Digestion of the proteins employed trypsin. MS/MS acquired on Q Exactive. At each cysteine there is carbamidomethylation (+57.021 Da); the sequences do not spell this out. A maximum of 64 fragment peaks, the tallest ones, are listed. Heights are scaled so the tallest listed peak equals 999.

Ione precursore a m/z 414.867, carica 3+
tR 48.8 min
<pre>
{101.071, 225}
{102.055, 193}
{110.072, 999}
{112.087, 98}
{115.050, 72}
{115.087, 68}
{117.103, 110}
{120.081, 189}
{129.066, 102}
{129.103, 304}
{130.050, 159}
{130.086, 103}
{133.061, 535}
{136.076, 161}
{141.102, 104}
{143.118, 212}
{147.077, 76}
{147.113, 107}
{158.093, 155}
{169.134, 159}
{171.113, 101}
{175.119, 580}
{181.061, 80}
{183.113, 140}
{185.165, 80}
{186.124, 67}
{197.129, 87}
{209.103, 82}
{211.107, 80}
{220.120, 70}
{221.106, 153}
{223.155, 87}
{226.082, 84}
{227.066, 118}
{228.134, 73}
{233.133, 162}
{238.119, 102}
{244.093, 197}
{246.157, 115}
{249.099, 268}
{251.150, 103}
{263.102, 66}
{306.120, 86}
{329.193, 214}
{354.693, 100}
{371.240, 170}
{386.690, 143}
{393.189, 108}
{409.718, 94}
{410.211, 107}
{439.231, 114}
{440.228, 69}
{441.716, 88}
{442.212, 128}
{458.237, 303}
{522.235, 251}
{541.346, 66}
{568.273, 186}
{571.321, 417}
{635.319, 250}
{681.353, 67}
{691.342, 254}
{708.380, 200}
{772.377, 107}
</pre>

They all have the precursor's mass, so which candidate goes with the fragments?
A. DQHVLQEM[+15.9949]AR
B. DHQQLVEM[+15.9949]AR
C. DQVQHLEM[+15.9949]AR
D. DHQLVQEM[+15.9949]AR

Candidate C.

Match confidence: very strong, 99%
What each peak is: 101.071 [Imm-Q], 102.055 [Imm-E], 110.072 [Imm-H], 112.087 [Imm-R-17], 158.093 [y1-17], 175.119 [y1], 226.082 [b2-18], 227.066 [b2-17], 244.093 [b2], 246.157 [y2], 329.193 [y3-64], 354.693 [y6-64^2], 386.690 [y6^2], 393.189 [y3], 441.716 [y7-18^2], 442.212 [y7-17^2], 458.237 [y4-64], 522.235 [y4], 571.321 [y5-64], 635.319 [y5], 708.380 [y6-64], 772.377 [y6]